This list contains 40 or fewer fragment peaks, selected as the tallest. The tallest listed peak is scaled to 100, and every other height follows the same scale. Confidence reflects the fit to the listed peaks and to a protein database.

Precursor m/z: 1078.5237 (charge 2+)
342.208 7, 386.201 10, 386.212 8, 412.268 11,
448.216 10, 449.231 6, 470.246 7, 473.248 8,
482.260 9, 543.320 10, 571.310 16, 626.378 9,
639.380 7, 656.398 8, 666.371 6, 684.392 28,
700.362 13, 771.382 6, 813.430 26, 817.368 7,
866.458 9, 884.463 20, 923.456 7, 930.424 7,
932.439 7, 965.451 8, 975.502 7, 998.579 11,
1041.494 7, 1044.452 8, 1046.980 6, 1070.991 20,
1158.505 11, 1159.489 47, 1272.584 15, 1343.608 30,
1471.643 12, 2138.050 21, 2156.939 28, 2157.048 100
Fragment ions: y8 813.43, y9 884.46, b12 1272.58, b13 1343.61, y5-NH3 571.31
Rank 1: (ac)-GRVGGM(ox)AQPM(ox)GRAGAPKPMGR [uncertain]; ETTQRTYTYQAIDTHTAR [outside chance]
More than one sequence is compatible with the scan.
Precursor neutral mass: 2155.033 Da

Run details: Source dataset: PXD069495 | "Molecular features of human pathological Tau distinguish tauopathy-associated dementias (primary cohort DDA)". Species of origin: Homo sapiens. Recorded for this sample: material: cerebral cortex; clinical group: chronic traumatic encephalopathy; extract: sarkosyl-insoluble fraction. Digestion enzyme: trypsin. MS instrument: timsTOF Pro.